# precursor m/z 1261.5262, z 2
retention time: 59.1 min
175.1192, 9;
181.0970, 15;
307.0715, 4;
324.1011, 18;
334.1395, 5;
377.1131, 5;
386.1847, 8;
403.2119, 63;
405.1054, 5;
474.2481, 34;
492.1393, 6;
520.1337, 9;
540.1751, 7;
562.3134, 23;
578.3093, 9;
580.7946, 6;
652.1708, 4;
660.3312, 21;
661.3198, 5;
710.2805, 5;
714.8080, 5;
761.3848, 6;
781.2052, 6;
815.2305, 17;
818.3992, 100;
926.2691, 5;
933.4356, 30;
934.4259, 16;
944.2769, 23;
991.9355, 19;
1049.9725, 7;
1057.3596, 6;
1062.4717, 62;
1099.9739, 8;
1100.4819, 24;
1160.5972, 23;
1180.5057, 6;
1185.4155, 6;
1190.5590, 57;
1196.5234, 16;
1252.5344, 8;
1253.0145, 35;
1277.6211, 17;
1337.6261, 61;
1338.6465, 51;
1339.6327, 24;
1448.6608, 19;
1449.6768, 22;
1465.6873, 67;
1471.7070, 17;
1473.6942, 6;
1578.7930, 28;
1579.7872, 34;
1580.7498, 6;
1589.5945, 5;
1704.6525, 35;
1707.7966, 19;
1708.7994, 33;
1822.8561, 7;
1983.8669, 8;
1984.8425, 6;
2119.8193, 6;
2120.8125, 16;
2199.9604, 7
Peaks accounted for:
y_1 +R: 175.1192
y_3 +PM: 403.2119
y_4 +A: 474.2481
y_5 +W: 660.3312
y_6 +T: 761.3848
y_7 +G: 818.3992
y_8 +D: 933.4356
y_9 +E: 1062.4717
y_10 +K: 1190.5590
y_11 +F: 1337.6261
y_12 +Q: 1465.6873
y_13 +I: 1578.7930
y_14 +E: 1707.7966
y_15 +D: 1822.8561
y_16++ +C[Carbamidomethyl]: 991.9355
y_18++ +TD: 1099.9739
b_2 +YC[Carbamidomethyl]: 324.1011
b_4 +TD: 540.1751
b_6 +C[Carbamidomethyl]D: 815.2305
b_7 +E: 944.2769
b_8 +I: 1057.3596
b_9 +Q: 1185.4155
b_13: 1704.6525
b_17: 2119.8193
y_3-NH3: 386.1847
y_12-NH3: 1448.6608
b_7-H2O: 926.2691
precursor-H2O++: 1252.5344
precursor-NH3++: 1253.0145
int. C[Carbamidomethyl]TD: 377.1131
int. C[Carbamidomethyl]DE: 405.1054
int. TDC[Carbamidomethyl]D: 492.1393
int. DC[Carbamidomethyl]DE: 520.1337
y_13 isotope: 1579.7872
y_14 isotope: 1708.7994
Best match: YC[Carbamidomethyl]TDC[Carbamidomethyl]DEIQFKEDGTWAPMR
Match confidence: 0.99
Elemental formula: C107H156N28O37S3
Monoisotopic mass: 2521.0348 Da
Explained intensity: 71%
Source protein: E3 SUMO-protein ligase PIAS1 (PIAS1, O75925)
Protein positions: 398-417
Order taken from the database: Y1-C2, T3-D4, P18-M19

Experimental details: The biological material was derived from Homo sapiens. Experimental condition: strain: U2OS; treatment: hydroxyurea; time: 2 h; extract: His10-SUMO-2 conjugate purification (denaturing). Enzyme used for proteolysis: trypsin. Dissociation method: HCD.